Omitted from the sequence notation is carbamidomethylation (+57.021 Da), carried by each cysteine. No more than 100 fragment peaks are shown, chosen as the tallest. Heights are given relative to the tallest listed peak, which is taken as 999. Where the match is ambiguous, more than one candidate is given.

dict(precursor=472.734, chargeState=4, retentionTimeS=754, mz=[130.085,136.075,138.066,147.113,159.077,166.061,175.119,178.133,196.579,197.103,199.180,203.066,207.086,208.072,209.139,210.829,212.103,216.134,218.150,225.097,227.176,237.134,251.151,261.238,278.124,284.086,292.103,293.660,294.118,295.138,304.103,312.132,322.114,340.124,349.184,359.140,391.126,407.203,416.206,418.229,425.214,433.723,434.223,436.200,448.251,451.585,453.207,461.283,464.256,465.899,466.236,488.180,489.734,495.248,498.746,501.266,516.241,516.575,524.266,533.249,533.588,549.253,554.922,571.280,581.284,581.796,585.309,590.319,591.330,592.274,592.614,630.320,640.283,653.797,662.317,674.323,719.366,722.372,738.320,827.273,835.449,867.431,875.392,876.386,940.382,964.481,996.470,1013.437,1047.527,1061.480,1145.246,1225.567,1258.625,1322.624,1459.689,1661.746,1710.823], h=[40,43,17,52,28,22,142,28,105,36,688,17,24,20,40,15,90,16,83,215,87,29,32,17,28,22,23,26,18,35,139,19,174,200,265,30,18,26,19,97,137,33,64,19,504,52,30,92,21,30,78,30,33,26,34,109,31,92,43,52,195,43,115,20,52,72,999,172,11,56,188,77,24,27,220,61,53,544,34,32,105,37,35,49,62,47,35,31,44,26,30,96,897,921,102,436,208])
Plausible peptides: {"LIDSHPNM[Oxidation]ELHHVSSR": 0.99}
Mods: oxidation on M8
Elemental formula: C79H126N26O26S
Intensity explained: 68%
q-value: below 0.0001
Fragment assignments: 175.119 is y1, 197.103 is int. SH-CO, 199.180 is a2, 203.066 is int. DS, 207.086 is int. SH-H2O, 209.139 is int. HV-CO, 212.103 is int. PN, 225.097 is int. SH, 227.176 is b2, 237.134 is int. HV, 251.151 is int. LH, 322.114 is int. DSH-H2O, 340.124 is int. DSH, 349.184 is y3, 359.140 is int. PNM[Oxidation], 391.126 is int. NM[Oxidation]E, 418.229 is y7++, 448.251 is y4, 453.207 is int. IDSH, 488.180 is int. PNM[Oxidation]E, 516.241 is y13+++, 585.309 is y5, 592.274 is y15+++, 722.372 is y6, 738.320 is int. PNM[Oxidation]ELH, 835.449 is y7, 964.481 is y8, 1047.527 is y9-CH4SO, 1225.567 is y10, 1258.625 is y11-CH4SO, 1322.624 is y11, 1459.689 is y12, 1661.746 is y14, 1710.823 is y15-CH4SO

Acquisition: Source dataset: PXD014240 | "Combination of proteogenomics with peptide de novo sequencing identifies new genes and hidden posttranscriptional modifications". The sample originates from Sordaria macrospora. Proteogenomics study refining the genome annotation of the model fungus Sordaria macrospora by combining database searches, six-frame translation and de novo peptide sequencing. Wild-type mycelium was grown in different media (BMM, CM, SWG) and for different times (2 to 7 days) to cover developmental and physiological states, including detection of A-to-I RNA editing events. enzyme=trypsin.